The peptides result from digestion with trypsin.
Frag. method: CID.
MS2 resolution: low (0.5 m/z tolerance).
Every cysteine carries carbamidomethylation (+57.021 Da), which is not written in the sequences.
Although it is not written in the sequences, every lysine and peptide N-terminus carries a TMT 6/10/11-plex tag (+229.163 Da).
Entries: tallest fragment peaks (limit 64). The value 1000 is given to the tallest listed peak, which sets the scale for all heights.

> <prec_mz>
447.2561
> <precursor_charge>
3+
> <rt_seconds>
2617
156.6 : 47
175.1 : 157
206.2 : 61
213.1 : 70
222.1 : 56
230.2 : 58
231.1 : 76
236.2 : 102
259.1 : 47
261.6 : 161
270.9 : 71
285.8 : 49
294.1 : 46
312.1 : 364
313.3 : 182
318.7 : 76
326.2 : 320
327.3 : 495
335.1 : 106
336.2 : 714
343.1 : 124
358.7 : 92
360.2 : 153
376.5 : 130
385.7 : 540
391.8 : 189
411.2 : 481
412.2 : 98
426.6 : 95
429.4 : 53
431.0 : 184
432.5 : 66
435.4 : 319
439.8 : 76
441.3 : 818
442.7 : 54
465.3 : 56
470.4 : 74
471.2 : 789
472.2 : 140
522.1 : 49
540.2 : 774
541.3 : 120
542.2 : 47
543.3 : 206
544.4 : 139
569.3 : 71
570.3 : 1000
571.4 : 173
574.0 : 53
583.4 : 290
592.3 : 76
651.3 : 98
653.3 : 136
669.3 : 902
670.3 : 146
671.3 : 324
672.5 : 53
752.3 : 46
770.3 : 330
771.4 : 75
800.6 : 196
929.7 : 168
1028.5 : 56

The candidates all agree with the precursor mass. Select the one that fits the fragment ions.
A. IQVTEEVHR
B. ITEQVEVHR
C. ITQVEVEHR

Selected: A, IQVTEEVHR. For the b and y ions, the match counts are 20 for A, 12 for B and 13 for C.

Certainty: secure
Fragment annotation: 175.1 (y1), 312.1 (y2), 156.6 (y2^2), 411.2 (y3), 206.2 (y3^2), 540.2 (y4), 669.3 (y5), 335.1 (y5^2), 770.3 (y6), 385.7 (y6^2), 435.4 (y7^2), 343.1 (b1), 471.2 (b2), 236.2 (b2^2), 570.3 (b3), 671.3 (b4), 336.2 (b4^2), 465.3 (b6^2), 1028.5 (b7), 583.4 (b8^2), 294.1 (y2-H2O), 261.6 (y4-H2O^2), 651.3 (y5-H2O), 752.3 (y6-H2O), 653.3 (b4-H2O), 327.3 (b4-H2O^2), 391.8 (b5-H2O^2), 441.3 (precursor-H2O^3), 412.2 (y3+i), 472.2 (b2+i), 541.3 (y4+i), 571.4 (b3+i), 670.3 (y5+i), 771.4 (y6+i)